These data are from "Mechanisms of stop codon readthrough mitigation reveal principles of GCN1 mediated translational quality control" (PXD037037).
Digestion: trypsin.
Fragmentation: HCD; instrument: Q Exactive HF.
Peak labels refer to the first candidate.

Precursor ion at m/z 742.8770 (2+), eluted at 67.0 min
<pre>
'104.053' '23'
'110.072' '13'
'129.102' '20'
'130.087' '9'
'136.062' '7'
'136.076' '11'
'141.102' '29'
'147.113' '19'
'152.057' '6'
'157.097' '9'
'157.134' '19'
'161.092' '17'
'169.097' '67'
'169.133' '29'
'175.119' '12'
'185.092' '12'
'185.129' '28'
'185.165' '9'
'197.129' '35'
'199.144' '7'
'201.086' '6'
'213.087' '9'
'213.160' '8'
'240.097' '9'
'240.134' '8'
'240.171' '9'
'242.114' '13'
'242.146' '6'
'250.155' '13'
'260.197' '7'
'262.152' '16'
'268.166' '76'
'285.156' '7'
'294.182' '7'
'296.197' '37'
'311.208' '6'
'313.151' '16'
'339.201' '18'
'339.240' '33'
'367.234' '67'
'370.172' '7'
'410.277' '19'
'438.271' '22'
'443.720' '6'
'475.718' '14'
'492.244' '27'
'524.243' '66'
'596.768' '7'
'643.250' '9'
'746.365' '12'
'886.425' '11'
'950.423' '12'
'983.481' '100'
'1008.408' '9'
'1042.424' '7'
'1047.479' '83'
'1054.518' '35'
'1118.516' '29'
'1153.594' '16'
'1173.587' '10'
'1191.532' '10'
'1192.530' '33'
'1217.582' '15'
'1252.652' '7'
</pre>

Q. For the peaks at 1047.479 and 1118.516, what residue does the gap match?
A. Gap: 71.037 | Match: alanine (A) | Residue mass: 71.037

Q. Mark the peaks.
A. y1 = 175.12; y2 = 262.15; y8 = 950.42; y8++ = 475.72; y9 = 1047.48; y9++ = 524.24; y10 = 1118.52; y11 = 1217.58; b2 = 169.10; b3 = 268.17; b4 = 367.23; b5 = 438.27; y8-CH4SO = 886.43; y8-CH4SO++ = 443.72; y9-CH4SO = 983.48; y9-CH4SO++ = 492.24; y10-CH4SO = 1054.52; y11-CH4SO = 1153.59; y12-CH4SO = 1252.65; b3-H2O = 250.16; a2 = 141.10; a3 = 240.17; a4 = 339.24; a5 = 410.28; int PV-CO = 169.13; int PV = 197.13; int VV = 199.14; int PVV = 296.20; immonium M = 104.05

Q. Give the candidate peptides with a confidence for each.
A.
#1 APVVAPPM[Oxidation]SEVESR | confident

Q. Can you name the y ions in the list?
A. y1, y2, y8, y9, y10 and y11.

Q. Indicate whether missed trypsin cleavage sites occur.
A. No, none.